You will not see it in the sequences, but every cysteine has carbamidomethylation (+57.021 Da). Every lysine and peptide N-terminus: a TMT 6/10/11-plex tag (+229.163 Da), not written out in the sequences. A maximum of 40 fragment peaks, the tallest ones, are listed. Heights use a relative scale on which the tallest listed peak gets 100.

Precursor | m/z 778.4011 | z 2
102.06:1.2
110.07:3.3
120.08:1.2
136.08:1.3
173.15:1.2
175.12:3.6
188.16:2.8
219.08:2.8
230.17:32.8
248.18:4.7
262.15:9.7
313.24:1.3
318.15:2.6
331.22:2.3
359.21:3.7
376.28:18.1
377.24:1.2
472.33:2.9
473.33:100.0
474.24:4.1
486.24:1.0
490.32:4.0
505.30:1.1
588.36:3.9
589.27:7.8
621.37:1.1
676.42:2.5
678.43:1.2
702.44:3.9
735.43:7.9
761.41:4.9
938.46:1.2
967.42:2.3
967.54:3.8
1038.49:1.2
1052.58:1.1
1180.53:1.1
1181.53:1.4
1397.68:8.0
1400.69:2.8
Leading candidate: EDDSGFSVNK
How sure: 0.90
Runners-up: none
Modified residues: only the fixed ones
Precursor mass error: -3.5 ppm
Bond coverage: 7 of 9
Species: Oreochromis niloticus
Measured neutral mass: 1554.788 Da
Stretches of unproven order: S4-F6
Marked peaks:
102.06,imm(E)
120.08,imm(F)
230.17,cleaved tag
331.22,a1
359.21,b1
376.28,y1
474.24,b2
490.32,y2
589.27,b3
676.42,y4
967.42,b7
967.54,y7
1180.53,b9

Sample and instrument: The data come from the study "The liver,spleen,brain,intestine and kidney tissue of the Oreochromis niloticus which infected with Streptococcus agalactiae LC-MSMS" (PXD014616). Biological source: Oreochromis niloticus niloticus. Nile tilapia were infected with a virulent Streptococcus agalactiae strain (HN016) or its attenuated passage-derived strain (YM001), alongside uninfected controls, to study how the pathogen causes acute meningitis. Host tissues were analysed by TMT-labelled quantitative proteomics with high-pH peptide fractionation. The sample: fraction: 5. Proteolysis was carried out with trypsin. Fragmentation was carried out by HCD, with Q Exactive as the instrument.